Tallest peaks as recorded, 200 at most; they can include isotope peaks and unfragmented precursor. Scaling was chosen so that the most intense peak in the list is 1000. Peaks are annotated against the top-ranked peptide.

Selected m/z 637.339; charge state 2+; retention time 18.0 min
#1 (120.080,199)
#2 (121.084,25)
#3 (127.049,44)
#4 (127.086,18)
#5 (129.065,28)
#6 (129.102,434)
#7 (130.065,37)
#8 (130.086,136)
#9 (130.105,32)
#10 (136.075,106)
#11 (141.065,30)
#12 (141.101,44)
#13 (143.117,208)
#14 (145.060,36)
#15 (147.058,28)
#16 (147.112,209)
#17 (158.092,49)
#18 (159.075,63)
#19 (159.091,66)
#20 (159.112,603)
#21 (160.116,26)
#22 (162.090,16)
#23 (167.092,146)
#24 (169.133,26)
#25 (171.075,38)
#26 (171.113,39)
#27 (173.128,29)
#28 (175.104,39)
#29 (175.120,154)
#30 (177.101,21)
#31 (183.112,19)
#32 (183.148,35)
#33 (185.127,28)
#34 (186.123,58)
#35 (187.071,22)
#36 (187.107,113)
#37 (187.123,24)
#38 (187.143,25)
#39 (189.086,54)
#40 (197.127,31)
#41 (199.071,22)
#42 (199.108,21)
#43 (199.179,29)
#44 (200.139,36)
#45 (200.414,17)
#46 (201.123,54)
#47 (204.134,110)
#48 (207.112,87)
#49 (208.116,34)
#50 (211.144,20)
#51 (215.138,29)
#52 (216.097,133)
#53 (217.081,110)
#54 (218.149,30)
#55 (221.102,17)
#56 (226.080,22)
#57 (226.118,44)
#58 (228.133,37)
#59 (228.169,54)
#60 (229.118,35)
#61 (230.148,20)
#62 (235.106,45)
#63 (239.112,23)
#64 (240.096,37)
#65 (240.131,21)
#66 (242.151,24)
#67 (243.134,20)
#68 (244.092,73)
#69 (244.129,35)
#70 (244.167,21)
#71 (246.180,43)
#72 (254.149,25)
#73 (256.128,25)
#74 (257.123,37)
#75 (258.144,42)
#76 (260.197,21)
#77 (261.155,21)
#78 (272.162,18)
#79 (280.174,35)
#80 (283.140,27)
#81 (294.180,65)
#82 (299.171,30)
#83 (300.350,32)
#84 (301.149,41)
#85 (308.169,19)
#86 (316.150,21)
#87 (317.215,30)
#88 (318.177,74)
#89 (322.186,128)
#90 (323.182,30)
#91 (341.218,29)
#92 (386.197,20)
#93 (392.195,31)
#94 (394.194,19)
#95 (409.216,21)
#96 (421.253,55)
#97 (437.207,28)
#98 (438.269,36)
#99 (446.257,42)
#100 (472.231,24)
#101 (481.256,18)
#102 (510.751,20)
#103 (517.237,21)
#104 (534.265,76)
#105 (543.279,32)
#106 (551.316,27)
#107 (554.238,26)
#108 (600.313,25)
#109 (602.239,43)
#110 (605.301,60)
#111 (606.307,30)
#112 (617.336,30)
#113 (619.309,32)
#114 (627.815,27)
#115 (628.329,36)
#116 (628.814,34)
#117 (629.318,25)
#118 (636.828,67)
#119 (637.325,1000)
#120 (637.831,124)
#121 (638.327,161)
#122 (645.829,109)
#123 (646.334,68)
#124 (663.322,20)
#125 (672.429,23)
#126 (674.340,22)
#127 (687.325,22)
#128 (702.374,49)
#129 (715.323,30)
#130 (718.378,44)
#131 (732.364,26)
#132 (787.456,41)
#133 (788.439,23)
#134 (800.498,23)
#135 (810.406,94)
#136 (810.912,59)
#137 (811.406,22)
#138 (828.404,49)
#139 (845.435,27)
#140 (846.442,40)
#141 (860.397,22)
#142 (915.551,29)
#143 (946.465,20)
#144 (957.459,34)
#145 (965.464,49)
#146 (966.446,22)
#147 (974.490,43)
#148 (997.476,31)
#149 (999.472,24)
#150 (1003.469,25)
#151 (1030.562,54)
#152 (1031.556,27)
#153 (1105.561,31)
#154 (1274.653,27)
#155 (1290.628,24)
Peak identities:
- 147.112: y1
- 246.180: y2
- 317.215: y3
- 446.257: y4
- 280.174: y5^2+
- 672.429: y6
- 787.456: y7
- 915.551: y8
- 1030.562: y9
- 551.316: y10^2+
- 244.092: b2
- 602.239: b5
- 715.323: b6
- 828.404: b7
- 957.459: b8
- 129.102: y1-H2O
- 130.086: y1-NH3
- 228.169: y2-H2O
- 226.080: b2-H2O
- 810.406: b7-H2O
- 145.060: a1
- 216.097: a2
- 687.325: a6
- 628.329: prec-H2O^2+
- 628.814: prec-NH3^2+
- 130.105: y1-H2O isotope
- 629.318: prec-NH3^2+ isotope
- 811.406: b7-H2O isotope
Possible sequences:
1. D[+57.0215]ADKDIIEAVK (prob. 0.65)
2. [+57.0215]-DADKDIIEAVK (prob. 0.25)
Same sequence; the site is what is uncertain.
Neutral mass: 1272.663 Da

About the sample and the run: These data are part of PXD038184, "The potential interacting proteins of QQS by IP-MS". This one is from Arabidopsis thaliana. The sample: material: anthers; time: flower stage 12-15; extract: immunoprecipitate. Proteins were proteolysed with trypsin. Mass spectrometer LTQ, fragmentation HCD.